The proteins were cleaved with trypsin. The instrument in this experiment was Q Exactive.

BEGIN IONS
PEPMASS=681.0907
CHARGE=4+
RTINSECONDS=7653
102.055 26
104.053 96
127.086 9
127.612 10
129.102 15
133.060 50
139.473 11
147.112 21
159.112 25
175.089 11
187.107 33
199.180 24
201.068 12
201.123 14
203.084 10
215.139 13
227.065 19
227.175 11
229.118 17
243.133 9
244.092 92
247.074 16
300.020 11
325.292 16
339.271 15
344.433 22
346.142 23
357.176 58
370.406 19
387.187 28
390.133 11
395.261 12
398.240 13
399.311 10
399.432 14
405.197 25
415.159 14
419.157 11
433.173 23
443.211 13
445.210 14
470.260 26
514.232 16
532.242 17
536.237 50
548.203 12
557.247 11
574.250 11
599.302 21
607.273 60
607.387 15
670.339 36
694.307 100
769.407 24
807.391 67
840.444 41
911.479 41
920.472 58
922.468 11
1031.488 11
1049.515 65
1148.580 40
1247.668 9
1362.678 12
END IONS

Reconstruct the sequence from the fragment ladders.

Precursor m/z = 681.0907, charge = 4+, neutral mass = 2720.334 Da.

y ladder (C-terminus first), start = water + proton (19.018):
y1 147.112: +128.094 = K
y3 405.197: +258.085 = possibly E + E
y4 536.237: +131.040 = M
y5 607.273: +71.036 = A
y6 694.307: +87.034 = S
y7 807.391: +113.084 = L/I
y8 920.472: +113.081 = L/I
y9 1049.515: +129.043 = E
y10 1148.580: +99.065 = V
y12 1362.678: +214.098 = a gap that could be D + V
Intact peptide (MH+) less the final y ion: 1358.66 = an open gap

From the N-terminus, the b series, with one proton (1.007) as its origin:
b2 244.092: +243.085 = a gap that could be D + Q, or E + N, or G + W
b3 357.176: +113.084 = L/I
b4 470.260: +113.084 = L/I
b5 599.302: +129.042 = E
b6 670.339: +71.037 = A
b7 769.407: +99.068 = V
b8 840.444: +71.037 = A
b9 911.479: +71.035 = A

From b 911.479, y 1362.678 and the neutral mass: 448.19 = an open gap

Result: <243.085>LLEAVAA<448.19><214.098>VELLSAM<258.085>K, incomplete where a mass is shown. L is written for L/I.

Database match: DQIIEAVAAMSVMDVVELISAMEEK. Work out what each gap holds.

Gap 243.085 -> DQ (243.086)
Gap 448.19 -> MSVM (448.181)
Gap 214.098 -> DV (214.095)
Gap 258.085 -> EE (258.085)
Calculated mass 2720.332 Da; observed 2720.334 Da.

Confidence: 99%
Interpreted peaks: [(102.055, "immonium E"), (104.053, "immonium M"), (129.102, "y1-H2O"), (147.112, "y1"), (159.112, "internal SV-CO"), (175.089, "internal AM-CO"), (187.107, "internal SV"), (199.180, "internal II-CO"), (201.123, "internal IS"), (203.084, "internal AM"), (215.139, "internal IE-CO"), (227.065, "b2-NH3"), (227.175, "internal II"), (229.118, "internal VE"), (243.133, "internal IE"), (244.092, "b2"), (247.074, "internal MD"), (346.142, "internal VMD"), (357.176, "b3"), (387.187, "y3-H2O"), (390.133, "internal MEE"), (405.197, "y3"), (419.157, "internal SAME"), (433.173, "internal SVMD"), (443.211, "internal DVVE"), (445.210, "internal VMDV"), (470.260, "b4"), (536.237, "y4"), (599.302, "b5"), (607.273, "y5"), (670.339, "b6"), (694.307, "y6"), (769.407, "b7"), (807.391, "y7"), (840.444, "b8"), (911.479, "b9"), (920.472, "y8"), (1049.515, "y9"), (1148.580, "y10"), (1362.678, "y12")]